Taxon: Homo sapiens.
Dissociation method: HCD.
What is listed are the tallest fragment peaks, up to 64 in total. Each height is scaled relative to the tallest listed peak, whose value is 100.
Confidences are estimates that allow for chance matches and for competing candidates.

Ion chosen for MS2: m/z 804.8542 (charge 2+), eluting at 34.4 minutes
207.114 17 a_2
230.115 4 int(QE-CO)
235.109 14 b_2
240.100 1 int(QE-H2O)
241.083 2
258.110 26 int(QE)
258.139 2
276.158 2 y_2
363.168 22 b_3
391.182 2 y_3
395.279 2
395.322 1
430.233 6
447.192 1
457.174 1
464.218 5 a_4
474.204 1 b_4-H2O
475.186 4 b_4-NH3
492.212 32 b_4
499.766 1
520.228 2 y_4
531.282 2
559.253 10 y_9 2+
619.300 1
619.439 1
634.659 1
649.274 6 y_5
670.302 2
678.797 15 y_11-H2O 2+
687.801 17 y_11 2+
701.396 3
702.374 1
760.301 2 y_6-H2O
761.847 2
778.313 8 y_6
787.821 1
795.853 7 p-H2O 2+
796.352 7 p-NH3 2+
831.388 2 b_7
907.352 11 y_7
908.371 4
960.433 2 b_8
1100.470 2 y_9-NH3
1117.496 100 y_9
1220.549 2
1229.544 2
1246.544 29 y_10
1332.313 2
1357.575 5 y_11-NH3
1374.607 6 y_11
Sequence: SFQEPLEEEEDEK - 99%
Formula: C68H101N15O30; Calculated mass: 1607.6839 Da; From protein: N-lysine methyltransferase SETD6 (SETD6, Q8TBK2); Protein positions: 224-236; Species: Homo sapiens